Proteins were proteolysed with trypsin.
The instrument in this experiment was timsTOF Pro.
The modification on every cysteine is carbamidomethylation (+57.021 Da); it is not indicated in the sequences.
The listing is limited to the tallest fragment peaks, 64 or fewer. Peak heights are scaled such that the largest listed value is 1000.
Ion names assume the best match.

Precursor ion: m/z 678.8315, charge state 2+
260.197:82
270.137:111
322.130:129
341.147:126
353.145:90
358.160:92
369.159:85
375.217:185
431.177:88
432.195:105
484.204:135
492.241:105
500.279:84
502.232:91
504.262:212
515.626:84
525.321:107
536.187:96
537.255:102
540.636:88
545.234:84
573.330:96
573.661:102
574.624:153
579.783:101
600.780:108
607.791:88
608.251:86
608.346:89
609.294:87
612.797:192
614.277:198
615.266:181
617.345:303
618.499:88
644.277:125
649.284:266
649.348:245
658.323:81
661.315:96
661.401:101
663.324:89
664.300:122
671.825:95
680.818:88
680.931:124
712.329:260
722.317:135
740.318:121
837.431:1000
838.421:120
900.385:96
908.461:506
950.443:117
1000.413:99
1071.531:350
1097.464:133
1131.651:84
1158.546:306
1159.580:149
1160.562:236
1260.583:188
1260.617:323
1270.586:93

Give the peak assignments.
y2 (260.20) | y3 (375.22) | y4 (504.26) | y5 (617.35) | y7 (837.43) | y8 (908.46) | y9 (1071.53) | y10 (1158.55) | y10^2+ (579.78) | b7 (740.32) | b10 (1097.46) | b5-H2O (502.23) | b7-H2O (722.32) | a7 (712.33) | int(IED) (358.16)

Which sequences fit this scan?
PTSYAGYIEDLK (99%)

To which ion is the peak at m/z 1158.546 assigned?
Ion: y10. m/z: 1158.546. Corresponds to the last 10 residues (SYAGYIEDLK), charge 1+.

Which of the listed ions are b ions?
b7 and b10.

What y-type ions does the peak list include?
y2, y3, y4, y5, y7, y8, y9 and y10.